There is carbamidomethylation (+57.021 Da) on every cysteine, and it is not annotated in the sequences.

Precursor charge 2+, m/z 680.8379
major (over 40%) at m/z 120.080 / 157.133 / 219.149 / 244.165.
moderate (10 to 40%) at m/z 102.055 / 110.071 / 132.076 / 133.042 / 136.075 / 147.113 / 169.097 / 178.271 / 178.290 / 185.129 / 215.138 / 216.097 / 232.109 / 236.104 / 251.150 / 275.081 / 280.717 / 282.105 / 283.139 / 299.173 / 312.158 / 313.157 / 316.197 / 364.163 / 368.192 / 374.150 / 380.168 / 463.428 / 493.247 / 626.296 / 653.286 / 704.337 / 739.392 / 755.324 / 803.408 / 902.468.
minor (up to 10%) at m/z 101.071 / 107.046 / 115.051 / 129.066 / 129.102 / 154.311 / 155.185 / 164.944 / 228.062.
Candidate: ALNCVVGSQGMPK (firm)
Mods: only the fixed ones; Formula: C56H97N17O18S2; Calculated monoisotopic mass: 1359.6639 Da; Mass error: -1.9 ppm; Explained intensity: 29%; Protein match: T-complex protein 1 subunit alpha (TCP1, P17987); Protein positions: 215-227; Cleavage: one end was not made by the enzyme
Peaks accounted for:
* 244.165 = y2+
* 157.133 = a2+
* 704.337 = y7+
* 803.408 = y8+
* 185.129 = b2+
* 902.468 = y9+
* 374.150 = NCV internal
* 147.113 = y1+
* 133.042 = imm C(cam)
* 299.173 = b3+
* 129.102 = y1-H2O+
* 101.071 = imm Q

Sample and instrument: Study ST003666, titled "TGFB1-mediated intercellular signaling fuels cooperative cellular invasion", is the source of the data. Organism(s): Homo sapiens. Proteins were cut into peptides with trypsin. The instrument in this experiment was Thermo Orbitrap Fusion Lumos Tribrid; ions were fragmented by HCD.